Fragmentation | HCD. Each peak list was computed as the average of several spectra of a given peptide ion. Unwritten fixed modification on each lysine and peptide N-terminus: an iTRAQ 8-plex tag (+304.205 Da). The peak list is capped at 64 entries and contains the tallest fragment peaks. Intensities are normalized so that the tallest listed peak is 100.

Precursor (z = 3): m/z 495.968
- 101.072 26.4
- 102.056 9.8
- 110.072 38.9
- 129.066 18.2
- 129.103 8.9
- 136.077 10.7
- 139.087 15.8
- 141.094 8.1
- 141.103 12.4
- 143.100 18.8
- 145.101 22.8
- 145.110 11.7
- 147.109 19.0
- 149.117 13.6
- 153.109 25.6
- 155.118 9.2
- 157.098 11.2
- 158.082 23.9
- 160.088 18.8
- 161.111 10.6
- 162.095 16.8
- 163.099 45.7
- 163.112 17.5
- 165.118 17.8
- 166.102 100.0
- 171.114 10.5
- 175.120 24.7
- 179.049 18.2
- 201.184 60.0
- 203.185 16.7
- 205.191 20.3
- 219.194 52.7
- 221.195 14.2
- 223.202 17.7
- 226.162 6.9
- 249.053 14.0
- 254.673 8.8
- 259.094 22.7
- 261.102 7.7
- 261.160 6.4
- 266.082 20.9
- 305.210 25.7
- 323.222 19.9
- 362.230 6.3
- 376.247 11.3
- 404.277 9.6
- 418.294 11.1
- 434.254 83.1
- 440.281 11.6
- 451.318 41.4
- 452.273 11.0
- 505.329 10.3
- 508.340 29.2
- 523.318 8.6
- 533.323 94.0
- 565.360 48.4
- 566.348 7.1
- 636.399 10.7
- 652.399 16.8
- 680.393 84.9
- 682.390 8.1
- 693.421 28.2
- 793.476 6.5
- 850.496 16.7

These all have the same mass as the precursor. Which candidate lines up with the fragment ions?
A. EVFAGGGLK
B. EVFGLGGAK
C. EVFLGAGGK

C; EVFLGAGGK. Series b and y, matched ions: 5 for A, 7 for B and 12 for C.

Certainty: 99%
Explained peaks: 102.056 (Imm-E) | 226.162 (y1++) | 254.673 (y2++) | 305.210 (cleaved tag) | 434.254 (b1) | 451.318 (y1) | 505.329 (a2) | 508.340 (y2) | 533.323 (b2) | 565.360 (y3) | 636.399 (y4) | 652.399 (a3) | 680.393 (b3) | 693.421 (y5) | 793.476 (b4) | 850.496 (b5)